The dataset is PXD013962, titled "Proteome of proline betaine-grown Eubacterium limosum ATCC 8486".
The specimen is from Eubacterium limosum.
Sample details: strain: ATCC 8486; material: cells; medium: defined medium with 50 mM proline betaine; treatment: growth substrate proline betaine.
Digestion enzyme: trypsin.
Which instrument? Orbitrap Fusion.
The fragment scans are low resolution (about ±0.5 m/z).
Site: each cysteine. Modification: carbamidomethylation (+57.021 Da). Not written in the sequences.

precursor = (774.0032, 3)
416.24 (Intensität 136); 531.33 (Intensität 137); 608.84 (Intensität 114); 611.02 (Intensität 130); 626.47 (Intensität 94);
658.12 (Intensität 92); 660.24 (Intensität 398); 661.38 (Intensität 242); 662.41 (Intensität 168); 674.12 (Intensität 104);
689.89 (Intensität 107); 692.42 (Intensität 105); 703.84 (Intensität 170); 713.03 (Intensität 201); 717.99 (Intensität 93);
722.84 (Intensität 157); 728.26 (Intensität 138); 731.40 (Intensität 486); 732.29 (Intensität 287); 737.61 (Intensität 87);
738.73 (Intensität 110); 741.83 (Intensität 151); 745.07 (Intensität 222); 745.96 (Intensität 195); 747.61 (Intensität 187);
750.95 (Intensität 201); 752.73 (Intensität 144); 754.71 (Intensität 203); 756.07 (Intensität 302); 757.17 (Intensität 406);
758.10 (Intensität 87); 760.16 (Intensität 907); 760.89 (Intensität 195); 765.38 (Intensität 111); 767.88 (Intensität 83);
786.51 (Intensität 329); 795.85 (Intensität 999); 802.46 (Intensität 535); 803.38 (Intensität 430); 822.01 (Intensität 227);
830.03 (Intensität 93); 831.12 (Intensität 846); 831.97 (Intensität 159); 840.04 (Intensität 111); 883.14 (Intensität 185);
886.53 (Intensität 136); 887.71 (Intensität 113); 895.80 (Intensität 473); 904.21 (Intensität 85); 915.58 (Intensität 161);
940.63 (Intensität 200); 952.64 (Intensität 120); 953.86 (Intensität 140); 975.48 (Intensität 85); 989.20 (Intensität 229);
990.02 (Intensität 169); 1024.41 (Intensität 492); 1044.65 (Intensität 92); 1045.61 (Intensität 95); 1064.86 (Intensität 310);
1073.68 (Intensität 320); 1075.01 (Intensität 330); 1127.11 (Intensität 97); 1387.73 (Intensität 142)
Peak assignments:
416.24 → y_4
531.33 → y_5 or b_5
660.24 → y_6
731.40 → y_7
732.29 → y_7 M+1
750.95 → b_14-H2O(2+)
760.16 → b_14(2+)
786.51 → b_15-H2O(2+)
802.46 → y_8
822.01 → b_16-H2O(2+)
831.12 → b_16(2+)
895.80 → y_17(2+) or b_17(2+)
915.58 → y_9
1024.41 → b_20(2+)
1044.65 → y_10
1073.68 → b_21(2+)
Plausible peptides:
  MRGEGDAGEEDEEIAAEDAAVR (0.90)
Modifications: none
Theoretical neutral mass: 2318.9921 Da
Precursor mass error: -1.9 ppm
Share of listed intensity explained: 41%
Backbone bonds with an ion: 8 of 21
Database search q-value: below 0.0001
Source protein: Peptidase M50 (B2M23_15025, A0AAC9QW47)
Position in protein: 73-94
Organism: Eubacterium limosum